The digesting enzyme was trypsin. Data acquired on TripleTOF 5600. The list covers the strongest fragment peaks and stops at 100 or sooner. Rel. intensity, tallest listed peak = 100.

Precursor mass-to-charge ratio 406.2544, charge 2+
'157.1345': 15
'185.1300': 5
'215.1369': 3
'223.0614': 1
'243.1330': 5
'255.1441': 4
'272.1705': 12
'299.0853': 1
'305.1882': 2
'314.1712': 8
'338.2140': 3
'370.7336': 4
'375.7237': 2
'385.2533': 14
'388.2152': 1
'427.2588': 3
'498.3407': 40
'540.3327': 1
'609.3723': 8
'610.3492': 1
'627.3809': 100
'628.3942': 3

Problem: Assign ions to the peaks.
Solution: 157.1345 -> a2, 185.1300 -> b2, 215.1369 -> internal LE-28, 243.1330 -> internal LE, 255.1441 -> y2-17, 272.1705 -> y2, 305.1882 -> y5-18^2, 314.1712 -> b3, 370.7336 -> y6^2, 385.2533 -> y3, 427.2588 -> b4, 498.3407 -> y4, 540.3327 -> b5, 609.3723 -> y5-18, 610.3492 -> y5-17, 627.3809 -> y5

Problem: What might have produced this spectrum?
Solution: ALEIIPR
Certainty: near certain, 99%

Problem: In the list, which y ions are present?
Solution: y2, y3, y4, y5 and y6.

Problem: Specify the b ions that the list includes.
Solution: b2, b3, b4 and b5.